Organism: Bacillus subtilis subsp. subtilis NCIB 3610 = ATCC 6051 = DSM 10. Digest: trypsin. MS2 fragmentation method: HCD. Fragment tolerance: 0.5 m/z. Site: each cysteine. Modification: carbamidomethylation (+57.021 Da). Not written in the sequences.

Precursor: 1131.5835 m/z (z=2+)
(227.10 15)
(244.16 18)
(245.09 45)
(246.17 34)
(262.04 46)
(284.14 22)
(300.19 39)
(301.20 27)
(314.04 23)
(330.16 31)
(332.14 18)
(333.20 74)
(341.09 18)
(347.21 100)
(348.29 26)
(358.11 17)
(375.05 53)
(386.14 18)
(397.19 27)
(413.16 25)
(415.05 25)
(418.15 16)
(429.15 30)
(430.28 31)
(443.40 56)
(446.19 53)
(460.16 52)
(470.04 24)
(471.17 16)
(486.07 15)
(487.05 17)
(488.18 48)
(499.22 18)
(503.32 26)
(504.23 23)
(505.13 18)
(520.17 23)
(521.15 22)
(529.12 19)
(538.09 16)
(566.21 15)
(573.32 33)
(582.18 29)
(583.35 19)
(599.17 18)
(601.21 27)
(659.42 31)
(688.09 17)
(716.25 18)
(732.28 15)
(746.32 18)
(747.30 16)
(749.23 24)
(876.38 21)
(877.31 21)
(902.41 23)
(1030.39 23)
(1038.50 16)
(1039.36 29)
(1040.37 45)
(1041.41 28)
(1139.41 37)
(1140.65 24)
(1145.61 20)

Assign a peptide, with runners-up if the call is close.
- GFGILIDQSVSDQNENVISVK, probability 0.99

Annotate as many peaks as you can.
333.20 -> y3, 446.19 -> y4, 375.05 -> b4, 488.18 -> b5, 262.04 -> b3, 573.32 -> y10 2+ or a6, 659.42 -> y6, 429.15 -> y4-NH3, 601.21 -> b6, 902.41 -> y8, 1030.39 -> y9 or b10, 1145.61 -> y10, 244.16 -> b3-H2O, 716.25 -> b7

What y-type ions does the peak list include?
y3, y4, y6, y8 and y10.